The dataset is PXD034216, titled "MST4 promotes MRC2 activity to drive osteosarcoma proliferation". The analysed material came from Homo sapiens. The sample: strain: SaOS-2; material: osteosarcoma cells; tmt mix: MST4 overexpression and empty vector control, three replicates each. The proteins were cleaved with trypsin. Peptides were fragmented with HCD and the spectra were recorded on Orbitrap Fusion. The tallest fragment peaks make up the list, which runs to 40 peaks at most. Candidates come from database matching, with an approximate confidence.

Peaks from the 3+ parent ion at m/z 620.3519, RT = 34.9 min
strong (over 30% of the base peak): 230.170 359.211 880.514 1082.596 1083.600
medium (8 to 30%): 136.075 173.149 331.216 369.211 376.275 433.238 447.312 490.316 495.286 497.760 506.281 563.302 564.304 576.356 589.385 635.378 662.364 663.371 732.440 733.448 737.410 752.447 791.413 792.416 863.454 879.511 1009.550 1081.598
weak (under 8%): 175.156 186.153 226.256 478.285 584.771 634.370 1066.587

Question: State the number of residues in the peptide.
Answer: The peptide has 11 residues.

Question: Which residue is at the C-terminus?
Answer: Lysine, i.e. K.

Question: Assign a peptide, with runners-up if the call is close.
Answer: [TMT6plex]-QHLEQEIYVNK[TMT6plex], probability 99%

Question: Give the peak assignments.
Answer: 136.075 imm. Y; 230.170 intact tag; 369.211 b4^2; 376.275 y1; 433.238 b5^2; 490.316 y2; 495.286 b2; 497.760 b6^2; 589.385 y3; 737.410 b4; 752.447 y4

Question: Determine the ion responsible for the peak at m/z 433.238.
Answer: That peak, m/z 433.238, is b5^2: the first 5 residues (QHLEQ), charge 2+.

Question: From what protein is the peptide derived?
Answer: Kinesin-like protein KIF14 (KIF14, Q15058), residues 1016 to 1026.

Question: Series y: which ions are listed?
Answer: y1, y2, y3 and y4.